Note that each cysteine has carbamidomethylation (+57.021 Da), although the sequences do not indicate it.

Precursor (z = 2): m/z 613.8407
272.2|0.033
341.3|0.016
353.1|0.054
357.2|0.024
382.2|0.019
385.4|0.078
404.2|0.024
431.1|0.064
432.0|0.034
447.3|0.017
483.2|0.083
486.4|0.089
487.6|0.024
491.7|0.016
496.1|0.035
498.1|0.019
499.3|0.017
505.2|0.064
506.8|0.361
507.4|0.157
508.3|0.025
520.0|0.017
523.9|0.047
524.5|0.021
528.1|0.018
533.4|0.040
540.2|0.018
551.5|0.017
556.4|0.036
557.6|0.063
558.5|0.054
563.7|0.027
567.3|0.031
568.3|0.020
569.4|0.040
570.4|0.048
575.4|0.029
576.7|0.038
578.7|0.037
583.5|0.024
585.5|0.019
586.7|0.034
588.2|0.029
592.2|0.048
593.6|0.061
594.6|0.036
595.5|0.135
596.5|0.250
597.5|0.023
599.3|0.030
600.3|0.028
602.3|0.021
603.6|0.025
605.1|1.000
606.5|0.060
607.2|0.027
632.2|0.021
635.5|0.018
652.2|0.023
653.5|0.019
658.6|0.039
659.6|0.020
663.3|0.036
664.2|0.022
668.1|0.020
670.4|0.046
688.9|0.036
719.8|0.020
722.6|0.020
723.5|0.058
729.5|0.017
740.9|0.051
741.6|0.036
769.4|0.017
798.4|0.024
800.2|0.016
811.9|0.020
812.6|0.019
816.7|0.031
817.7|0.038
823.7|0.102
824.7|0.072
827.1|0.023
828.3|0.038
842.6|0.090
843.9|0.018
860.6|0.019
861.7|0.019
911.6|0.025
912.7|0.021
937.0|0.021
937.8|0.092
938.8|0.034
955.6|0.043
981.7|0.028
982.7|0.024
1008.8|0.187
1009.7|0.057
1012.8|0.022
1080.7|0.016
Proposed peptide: (ac)-ATPVSATATLPR (prob. 99%)
Calculated monoisotopic mass: 1225.6667 Da | Precursor error: +0.2 ppm | Share of listed intensity explained: 40% | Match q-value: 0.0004 | Observed mass: 1225.667 Da | Stretches of unproven order: A1-T2, P3-V4, S5-A6, P11-R12
Peaks accounted for: 272.2: y2, 385.4: y3, 486.4: y4, 658.6: y6, 816.7: y8, 1012.8: y10, 506.8: y10^2, 569.4: b6, 670.4: b7, 741.6: b8, 842.6: b9, 955.6: b10, 723.5: b8-H2O, 937.8: b10-H2O, 605.1: precursor-H2O^2, 487.6: y4 isotope, 659.6: y6 isotope, 938.8: b10-H2O isotope

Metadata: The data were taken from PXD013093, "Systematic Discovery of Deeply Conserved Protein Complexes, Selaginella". Sample species: Selaginella moellendorffii. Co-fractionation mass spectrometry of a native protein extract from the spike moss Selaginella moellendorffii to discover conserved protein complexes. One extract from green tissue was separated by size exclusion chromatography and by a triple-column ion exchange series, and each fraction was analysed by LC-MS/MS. Recorded for this sample: run type: fraction series; material: green tissue; extract: native protein extract, size exclusion chromatography; fraction: SEC fraction 33. For digestion, trypsin was used. The instrument used was Orbitrap Fusion Lumos. Fragment masses are of low resolution, good to about 0.5 m/z.